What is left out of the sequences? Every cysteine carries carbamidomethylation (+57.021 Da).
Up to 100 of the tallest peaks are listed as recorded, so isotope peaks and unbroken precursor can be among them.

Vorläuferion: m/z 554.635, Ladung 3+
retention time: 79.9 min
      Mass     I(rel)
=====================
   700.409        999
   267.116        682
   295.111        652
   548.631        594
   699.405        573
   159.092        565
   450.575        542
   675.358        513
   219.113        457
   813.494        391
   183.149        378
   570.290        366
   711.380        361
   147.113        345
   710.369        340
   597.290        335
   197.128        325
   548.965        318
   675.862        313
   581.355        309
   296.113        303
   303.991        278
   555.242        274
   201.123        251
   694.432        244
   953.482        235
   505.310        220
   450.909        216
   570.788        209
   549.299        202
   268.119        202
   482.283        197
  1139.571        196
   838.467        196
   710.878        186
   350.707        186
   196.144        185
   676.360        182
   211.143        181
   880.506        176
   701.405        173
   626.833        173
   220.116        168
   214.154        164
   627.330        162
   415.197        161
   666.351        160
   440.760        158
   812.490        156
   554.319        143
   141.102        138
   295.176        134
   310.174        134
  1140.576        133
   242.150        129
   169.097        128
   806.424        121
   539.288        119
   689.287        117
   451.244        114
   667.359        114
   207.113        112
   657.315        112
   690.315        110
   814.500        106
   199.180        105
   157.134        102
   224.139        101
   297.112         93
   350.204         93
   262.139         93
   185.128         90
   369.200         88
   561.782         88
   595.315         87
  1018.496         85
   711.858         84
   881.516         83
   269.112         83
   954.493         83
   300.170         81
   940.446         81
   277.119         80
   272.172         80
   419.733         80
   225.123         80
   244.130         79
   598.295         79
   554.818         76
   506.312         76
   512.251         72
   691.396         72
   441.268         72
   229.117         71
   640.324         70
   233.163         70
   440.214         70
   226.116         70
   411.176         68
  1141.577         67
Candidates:
  QLAPIWDKLGETYK: 99%
PTMs: none; Chemical formula: C78H120N18O22; Intensity explained: 41%; Cleavages seen: 10 of 13; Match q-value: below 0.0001; From protein: Protein disulfide-isomerase (P4HB, P05307); Location: 404-417; Taxon: Bos taurus; Order taken from the database: Q1-L2, G10-T12
Ions assigned: 548.631 prec-H2O+++, 159.092 imm. W, 450.575 y11+++, 675.358 y11++, 570.290 y9++, 147.113 y1+, 710.369 y6+, 597.290 y5+, 548.965 prec-H2O+++ isotope, 675.862 y11++ isotope, 953.482 y8+, 505.310 b5-H2O+, 450.909 y11+++ isotope, 570.788 y9++ isotope, 549.299 prec-H2O+++ 2nd isotope, 1139.571 y9+, 838.467 y7+, 676.360 y11++ 2nd isotope, 626.833 y10++, 214.154 a2+, 627.330 y10++ isotope, 666.351 y11-H2O++, 295.176 b3-H2O+, 310.174 y2+, 1140.576 y9+ isotope, 242.150 b2+, 806.424 b7-H2O+, 451.244 y11+++ 2nd isotope, 224.139 b2-H2O+, 561.782 y9-NH3++, 954.493 y8+ isotope, 419.733 y7++, 225.123 b2-NH3+, 598.295 y5+ isotope, 506.312 b5-H2O+ isotope, 512.251 internal PIWD, 691.396 b6-H2O+, 1141.577 y9+ 2nd isotope
Likely interfering peptide: DIWLVIHGR [z=2] - 229.117 b2+, 369.200 y3+, 415.197 b3+, 482.283 y4+, 581.355 y5+, 694.432 y6+

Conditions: Organism(s): Bos taurus. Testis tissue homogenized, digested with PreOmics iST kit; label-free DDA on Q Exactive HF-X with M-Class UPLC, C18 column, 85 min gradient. Sample details: material: testes parenchyma. Digestion was done with trypsin. The method of fragmentation was HCD.